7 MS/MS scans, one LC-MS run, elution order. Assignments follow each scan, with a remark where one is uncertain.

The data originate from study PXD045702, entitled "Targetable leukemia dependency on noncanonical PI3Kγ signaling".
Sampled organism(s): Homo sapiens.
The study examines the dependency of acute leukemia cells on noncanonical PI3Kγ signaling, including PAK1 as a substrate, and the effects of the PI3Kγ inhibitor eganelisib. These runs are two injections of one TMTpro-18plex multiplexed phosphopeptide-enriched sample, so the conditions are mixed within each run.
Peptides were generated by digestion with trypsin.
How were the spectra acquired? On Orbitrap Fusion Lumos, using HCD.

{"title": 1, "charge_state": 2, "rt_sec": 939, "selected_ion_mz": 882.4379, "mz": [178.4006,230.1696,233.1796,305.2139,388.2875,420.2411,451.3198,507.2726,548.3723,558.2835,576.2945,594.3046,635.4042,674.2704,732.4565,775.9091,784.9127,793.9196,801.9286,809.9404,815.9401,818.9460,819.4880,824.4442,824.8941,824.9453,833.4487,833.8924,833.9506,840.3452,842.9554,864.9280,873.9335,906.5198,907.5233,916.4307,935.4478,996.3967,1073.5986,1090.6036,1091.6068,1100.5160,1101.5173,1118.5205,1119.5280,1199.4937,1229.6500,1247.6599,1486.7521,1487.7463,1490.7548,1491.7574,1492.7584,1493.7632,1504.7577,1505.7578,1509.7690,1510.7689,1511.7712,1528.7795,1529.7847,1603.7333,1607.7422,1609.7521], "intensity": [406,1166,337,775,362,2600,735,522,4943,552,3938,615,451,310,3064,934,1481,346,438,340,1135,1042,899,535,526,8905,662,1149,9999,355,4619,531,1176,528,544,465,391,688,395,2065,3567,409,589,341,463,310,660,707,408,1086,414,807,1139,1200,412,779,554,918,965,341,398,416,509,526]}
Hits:
1) (tmtpro)-DSS(ph)PSSSPSPK(tmtpro)	99%
Assigned peaks:
y1: 451.3198
y2: 548.3723
y3: 635.4042
y4: 732.4565
y5: 819.4880
y6: 906.5198
y8: 1090.6036
b1: 420.2411
b2: 507.2726
b3: 674.2704
b3-H3PO4: 576.2945
b5-H2O: 840.3452
b9-H3PO4: 1118.5205
precursor-H3PO4^2: 833.4487
intact tag: 305.2139
y6 isotope: 907.5233
b9-H3PO4 isotope: 1119.5280

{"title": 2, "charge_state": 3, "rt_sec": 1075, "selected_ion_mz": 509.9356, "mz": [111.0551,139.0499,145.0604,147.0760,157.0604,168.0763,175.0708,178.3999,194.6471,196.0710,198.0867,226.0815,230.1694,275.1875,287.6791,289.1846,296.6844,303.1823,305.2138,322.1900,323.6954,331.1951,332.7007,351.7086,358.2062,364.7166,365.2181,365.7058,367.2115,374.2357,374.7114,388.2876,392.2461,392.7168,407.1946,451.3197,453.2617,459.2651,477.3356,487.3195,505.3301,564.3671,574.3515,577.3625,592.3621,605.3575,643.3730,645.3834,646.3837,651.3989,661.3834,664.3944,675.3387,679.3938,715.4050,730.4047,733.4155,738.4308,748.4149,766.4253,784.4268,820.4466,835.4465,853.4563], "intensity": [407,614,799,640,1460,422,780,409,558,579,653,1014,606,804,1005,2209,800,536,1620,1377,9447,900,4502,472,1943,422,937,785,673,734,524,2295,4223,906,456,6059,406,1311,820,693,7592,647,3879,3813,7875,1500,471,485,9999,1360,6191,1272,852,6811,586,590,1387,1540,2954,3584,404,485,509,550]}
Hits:
1) (tmtpro)-SLSSSSS(ph)GK(tmtpro)	99%
Assigned peaks:
y1: 451.3197
y3: 675.3387
b1: 392.2461
b2: 505.3301
b3: 592.3621
b4: 679.3938
b5: 766.4253
b6: 853.4563
y3-H3PO4: 577.3625
y3-H3PO4^2: 289.1846
y4-H3PO4: 664.3944
y4-H3PO4^2: 332.7007
b2-H2O: 487.3195
b3-H2O: 574.3515
b4-H2O: 661.3834
b5-H2O: 748.4149
b6-H2O: 835.4465
a2: 477.3356
a3: 564.3671
a4: 651.3989
a5: 738.4308
int(SS-CO): 147.0760
int(SS-H2O): 157.0604
int(SS): 175.0708
intact tag: 305.2138

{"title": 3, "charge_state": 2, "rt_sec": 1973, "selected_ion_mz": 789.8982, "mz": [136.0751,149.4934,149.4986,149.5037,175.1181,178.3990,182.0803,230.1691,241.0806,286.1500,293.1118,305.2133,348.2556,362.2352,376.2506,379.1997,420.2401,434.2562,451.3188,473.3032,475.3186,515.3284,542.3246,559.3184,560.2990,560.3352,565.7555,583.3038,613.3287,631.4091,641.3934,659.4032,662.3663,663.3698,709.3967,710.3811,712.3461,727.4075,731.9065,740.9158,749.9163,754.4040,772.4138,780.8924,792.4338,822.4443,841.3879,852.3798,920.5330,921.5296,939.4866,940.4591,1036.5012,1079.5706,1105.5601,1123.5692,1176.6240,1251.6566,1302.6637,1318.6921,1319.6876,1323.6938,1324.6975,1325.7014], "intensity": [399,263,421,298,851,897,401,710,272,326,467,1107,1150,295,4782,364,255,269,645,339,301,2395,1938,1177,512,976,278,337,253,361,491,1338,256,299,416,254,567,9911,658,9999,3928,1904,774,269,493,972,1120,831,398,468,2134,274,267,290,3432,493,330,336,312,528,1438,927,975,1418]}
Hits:
1) (tmtpro)-APS(ph)PDPDLVQR	99%
Assigned peaks:
y1: 175.1181
y4: 515.3284
y6: 727.4075
y8: 939.4866
b1: 376.2506
b2: 473.3032
b5: 852.3798
y2-NH3: 286.1500
y5-NH3: 613.3287
y6-H2O: 709.3967
y6-NH3: 710.3811
y10-H3PO4: 1105.5601
b3-H3PO4: 542.3246
b5-H3PO4: 754.4040
b8-H3PO4: 1079.5706
a1: 348.2556
precursor-H2O^2: 780.8924
intact tag: 305.2133

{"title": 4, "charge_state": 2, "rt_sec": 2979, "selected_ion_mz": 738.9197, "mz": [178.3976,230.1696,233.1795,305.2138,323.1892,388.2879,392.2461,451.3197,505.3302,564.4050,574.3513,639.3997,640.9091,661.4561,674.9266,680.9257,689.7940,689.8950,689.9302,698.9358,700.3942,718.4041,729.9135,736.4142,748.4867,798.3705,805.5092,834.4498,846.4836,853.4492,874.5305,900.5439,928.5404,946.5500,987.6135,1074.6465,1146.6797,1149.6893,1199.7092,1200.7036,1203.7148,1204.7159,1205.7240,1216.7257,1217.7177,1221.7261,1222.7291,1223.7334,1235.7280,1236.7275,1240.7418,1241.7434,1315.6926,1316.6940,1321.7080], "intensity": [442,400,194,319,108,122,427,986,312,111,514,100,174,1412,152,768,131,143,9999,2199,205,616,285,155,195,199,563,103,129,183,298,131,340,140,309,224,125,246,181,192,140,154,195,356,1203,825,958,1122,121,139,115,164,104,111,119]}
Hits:
1) (tmtpro)-SLS(ph)GSPLK(tmtpro)	99%
Assigned peaks:
y1: 451.3197
y2: 564.4050
y3: 661.4561
y4: 748.4867
y5: 805.5092
b1: 392.2461
b2: 505.3302
y6-H3PO4: 874.5305
y7-H3PO4: 987.6135
b3-H3PO4: 574.3513
b5-H3PO4: 718.4041
b5-H2O: 798.3705
b7-H3PO4: 928.5404
precursor-H3PO4^2: 689.9302
precursor-H2O^2: 729.9135
intact tag: 305.2138

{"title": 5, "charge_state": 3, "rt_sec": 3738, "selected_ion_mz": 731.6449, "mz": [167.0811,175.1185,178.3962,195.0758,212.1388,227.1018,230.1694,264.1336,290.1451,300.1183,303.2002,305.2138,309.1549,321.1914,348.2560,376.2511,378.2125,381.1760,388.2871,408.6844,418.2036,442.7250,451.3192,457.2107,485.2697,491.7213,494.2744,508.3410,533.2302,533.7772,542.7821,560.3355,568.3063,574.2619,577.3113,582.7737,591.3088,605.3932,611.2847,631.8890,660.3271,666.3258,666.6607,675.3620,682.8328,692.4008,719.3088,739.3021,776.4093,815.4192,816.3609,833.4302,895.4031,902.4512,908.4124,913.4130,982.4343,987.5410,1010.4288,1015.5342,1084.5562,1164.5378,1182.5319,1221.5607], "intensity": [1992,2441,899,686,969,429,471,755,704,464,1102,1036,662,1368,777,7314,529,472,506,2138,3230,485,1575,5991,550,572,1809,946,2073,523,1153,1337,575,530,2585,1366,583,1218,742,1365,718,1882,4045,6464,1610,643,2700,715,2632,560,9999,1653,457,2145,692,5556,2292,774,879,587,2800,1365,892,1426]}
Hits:
1) (tmtpro)-APSDTGS(ph)LS(ph)PPWDQDR	99%
Assigned peaks:
y1: 175.1185
y2: 290.1451
y3: 418.2036
y4: 533.2302
y5: 719.3088
y6: 816.3609
y6^2: 408.6844
y7: 913.4130
y7^2: 457.2107
b1: 376.2511
b3: 560.3355
b4: 675.3620
b5: 776.4093
b6: 833.4302
y7-H2O: 895.4031
y8-H3PO4^2: 491.7213
b6-H2O: 815.4192
b7-H3PO4: 902.4512
b8-H3PO4: 1015.5342
b9-H3PO4: 1182.5319
a1: 348.2560
int(PSD): 300.1183
int(PPWDQD): 739.3021
intact tag: 305.2138

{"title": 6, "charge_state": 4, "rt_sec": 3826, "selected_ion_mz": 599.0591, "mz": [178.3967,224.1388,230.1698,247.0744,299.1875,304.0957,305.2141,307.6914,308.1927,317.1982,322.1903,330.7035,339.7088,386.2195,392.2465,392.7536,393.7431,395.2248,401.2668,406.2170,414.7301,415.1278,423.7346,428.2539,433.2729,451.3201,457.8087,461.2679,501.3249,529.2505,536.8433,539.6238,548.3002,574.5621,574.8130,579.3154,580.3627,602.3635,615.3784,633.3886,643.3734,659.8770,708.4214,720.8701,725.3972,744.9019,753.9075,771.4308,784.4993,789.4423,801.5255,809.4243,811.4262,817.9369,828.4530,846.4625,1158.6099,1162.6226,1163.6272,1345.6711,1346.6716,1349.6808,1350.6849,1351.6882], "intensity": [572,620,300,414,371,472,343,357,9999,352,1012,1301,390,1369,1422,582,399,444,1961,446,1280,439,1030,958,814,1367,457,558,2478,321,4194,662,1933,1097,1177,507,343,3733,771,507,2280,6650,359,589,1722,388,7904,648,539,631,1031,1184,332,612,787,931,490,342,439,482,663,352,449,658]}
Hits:
1) (tmtpro)-SS(ph)SLQGMDMASLPPRK(tmtpro)	55%
2) (tmtpro)-SSS(ph)LQGMDMASLPPRK(tmtpro)	40%
Assigned peaks for the first candidate:
y1: 451.3201
y4: 801.5255
y4^2: 401.2668
y5^2: 457.8087
y6^2: 501.3249
y7^2: 536.8433
y8^2: 602.3635
y9^2: 659.8770
y10^2: 725.3972
y11^2: 753.9075
y12^2: 817.9369
b1: 392.2465
y4-NH3: 784.4993
y4-NH3^2: 392.7536
y11-H2O^2: 744.9019
y12-NH3^2: 809.4243
b2-H3PO4: 461.2679
b3-H3PO4: 548.3002
b5-H3PO4: 789.4423
b6-H3PO4: 846.4625
precursor-H3PO4^4: 574.5621
int(MD): 247.0744
int(GMD): 304.0957
intact tag: 305.2141
precursor-H3PO4^4 isotope: 574.8130

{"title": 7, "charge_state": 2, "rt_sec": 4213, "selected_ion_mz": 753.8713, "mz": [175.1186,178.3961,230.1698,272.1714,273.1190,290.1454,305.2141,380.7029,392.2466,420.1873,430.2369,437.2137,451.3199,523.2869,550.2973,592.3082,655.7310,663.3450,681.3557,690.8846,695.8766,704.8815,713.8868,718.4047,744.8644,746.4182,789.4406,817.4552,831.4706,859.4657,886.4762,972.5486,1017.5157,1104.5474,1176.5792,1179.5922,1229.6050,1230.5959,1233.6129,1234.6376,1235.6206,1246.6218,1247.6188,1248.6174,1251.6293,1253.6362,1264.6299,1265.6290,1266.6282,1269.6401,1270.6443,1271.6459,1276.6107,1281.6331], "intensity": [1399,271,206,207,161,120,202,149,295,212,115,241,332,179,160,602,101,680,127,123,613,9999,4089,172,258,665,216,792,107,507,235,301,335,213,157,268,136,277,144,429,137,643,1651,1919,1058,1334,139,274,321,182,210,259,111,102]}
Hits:
1) (tmtpro)-SMS(ph)APVIFDR	99%
Assigned peaks:
y1: 175.1186
y2: 290.1454
y3: 437.2137
y4: 550.2973
y6: 746.4182
y7: 817.4552
b1: 392.2466
b2: 523.2869
y2-NH3: 273.1190
y3-NH3: 420.1873
y8-H3PO4: 886.4762
y9-H3PO4: 1017.5157
b3-H3PO4: 592.3082
b4-H3PO4: 663.3450
b6-H3PO4: 859.4657
b7-H3PO4: 972.5486
b9-H3PO4: 1234.6376
precursor-H3PO4^2: 704.8815
precursor-H2O^2: 744.8644
intact tag: 305.2141